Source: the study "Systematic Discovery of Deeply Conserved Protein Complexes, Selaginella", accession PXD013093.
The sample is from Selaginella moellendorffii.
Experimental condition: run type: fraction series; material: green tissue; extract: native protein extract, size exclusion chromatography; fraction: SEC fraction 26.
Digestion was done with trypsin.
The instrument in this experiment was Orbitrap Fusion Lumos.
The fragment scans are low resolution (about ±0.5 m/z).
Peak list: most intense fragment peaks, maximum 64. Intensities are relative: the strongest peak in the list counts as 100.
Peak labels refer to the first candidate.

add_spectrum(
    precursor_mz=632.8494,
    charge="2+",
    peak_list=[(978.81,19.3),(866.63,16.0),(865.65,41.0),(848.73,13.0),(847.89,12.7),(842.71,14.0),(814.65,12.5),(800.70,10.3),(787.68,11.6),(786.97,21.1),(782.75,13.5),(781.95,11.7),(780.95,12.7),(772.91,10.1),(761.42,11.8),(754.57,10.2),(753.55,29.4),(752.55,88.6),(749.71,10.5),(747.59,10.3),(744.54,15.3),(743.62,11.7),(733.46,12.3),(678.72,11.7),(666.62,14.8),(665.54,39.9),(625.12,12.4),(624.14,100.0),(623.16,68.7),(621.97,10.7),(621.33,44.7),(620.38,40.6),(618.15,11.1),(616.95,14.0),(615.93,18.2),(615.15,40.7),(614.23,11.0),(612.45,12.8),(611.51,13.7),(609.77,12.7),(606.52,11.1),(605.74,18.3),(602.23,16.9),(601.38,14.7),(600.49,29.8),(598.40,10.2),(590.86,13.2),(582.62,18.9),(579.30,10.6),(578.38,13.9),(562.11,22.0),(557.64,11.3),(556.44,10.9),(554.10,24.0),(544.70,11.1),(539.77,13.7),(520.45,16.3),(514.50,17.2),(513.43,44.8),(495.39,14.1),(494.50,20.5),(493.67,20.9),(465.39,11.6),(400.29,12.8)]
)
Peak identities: 465.39 y4, 578.38 y5, 665.54 y6, 752.55 y7, 865.65 y8, 978.81 y9, 554.10 y10^2, 400.29 b4, 513.43 b5, 600.49 b6, 624.14 p-H2O^2, 514.50 b5+i, 601.38 b6+i, 666.62 y6+i, 753.55 y7+i, 866.63 y8+i
Peptide candidates:
1) GTQLLSSINGFK (confidence 99%)
Modifications: none
Chemical formula: C56H93N15O18
Monoisotopic mass: 1263.6823 Da
Precursor error: +1.5 ppm
Taxon: Selaginella moellendorffii
Neutral mass: 1263.684 Da